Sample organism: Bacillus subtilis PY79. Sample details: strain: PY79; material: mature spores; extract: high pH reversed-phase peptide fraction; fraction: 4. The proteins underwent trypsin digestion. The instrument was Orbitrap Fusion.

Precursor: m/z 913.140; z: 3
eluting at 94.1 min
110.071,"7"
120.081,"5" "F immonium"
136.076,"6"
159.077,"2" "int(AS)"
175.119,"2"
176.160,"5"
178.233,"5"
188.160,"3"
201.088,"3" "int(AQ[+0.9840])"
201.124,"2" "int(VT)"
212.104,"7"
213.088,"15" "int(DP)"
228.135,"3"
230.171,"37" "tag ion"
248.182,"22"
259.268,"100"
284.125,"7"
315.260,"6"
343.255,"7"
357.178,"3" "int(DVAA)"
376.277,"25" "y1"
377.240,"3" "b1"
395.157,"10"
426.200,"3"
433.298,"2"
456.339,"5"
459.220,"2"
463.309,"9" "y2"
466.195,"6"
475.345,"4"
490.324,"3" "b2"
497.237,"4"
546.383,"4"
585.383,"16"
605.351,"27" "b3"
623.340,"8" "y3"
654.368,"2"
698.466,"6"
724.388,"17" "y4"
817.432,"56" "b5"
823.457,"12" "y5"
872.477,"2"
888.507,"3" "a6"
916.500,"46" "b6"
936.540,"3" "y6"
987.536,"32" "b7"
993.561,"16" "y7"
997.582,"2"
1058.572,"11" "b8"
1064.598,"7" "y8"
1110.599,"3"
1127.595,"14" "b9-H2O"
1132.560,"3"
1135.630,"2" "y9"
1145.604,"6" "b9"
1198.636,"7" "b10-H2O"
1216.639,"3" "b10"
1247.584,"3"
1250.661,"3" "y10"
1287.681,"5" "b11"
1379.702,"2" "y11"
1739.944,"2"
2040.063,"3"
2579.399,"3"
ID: [+229.1629]-FLDPDVAASAAAQ[+0.9840]N[+0.9840]AAGLVTC[+57.0215]SK[+229.1629] (90%) / [+229.1629]-FLDPDVAASAAAQN[+0.9840]AAGLVTC[+57.0215]SK[+229.1629] as its M+1 isotope (5%)
The extra dalton could be deamidation or an isotope peak.
Mods: a TMT 6/10/11-plex tag on the N-terminus, deamidation on Q13, deamidation on N14, carbamidomethylation on C21 and a TMT 6/10/11-plex tag on K23; Elemental formula: C113[13C]8H195N27[15N]2O40S; Calculated mass: 2736.4046 Da; Explained intensity: 59%; Bonds covered: 21 of 22